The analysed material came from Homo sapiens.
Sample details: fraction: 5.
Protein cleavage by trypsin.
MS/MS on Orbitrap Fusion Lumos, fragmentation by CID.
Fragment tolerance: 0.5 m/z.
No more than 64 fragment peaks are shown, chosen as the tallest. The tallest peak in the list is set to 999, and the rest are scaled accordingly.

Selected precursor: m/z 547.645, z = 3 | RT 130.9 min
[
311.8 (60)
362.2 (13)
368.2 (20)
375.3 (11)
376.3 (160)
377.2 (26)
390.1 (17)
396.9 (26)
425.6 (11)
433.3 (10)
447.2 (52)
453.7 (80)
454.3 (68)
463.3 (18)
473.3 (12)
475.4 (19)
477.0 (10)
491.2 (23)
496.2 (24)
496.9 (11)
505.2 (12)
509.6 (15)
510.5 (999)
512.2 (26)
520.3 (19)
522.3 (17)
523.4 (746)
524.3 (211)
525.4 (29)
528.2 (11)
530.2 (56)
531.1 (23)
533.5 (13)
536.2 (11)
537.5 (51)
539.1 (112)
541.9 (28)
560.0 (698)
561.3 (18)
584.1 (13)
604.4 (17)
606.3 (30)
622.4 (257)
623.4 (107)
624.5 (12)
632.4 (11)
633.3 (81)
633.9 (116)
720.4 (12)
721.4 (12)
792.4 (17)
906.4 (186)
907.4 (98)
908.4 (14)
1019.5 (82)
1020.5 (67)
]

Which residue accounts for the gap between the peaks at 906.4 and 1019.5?
Gap: 113.1 | Match: leucine or isoleucine (L/I) | Residue mass: 113.1

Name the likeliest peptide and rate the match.
(+229.16)-GGFDWNLVFK(+229.16)
Confidence: 99%

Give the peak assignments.
376.3 → y1
523.4 → y2
622.4 → y3
311.8 → y3(2+)
368.2 → y4(2+)
491.2 → b3
606.3 → b4
396.9 → b5(2+)
906.4 → b6
453.7 → b6(2+)
1019.5 → b7
510.5 → b7(2+)
560.0 → b8(2+)
633.3 → b9(2+)
541.9 → precursor-H2O(3+)
377.2 → y1 M+1
524.3 → y2 M+1
623.4 → y3 M+1
907.4 → b6 M+1
1020.5 → b7 M+1

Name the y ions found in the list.
y1, y2, y3 and y4.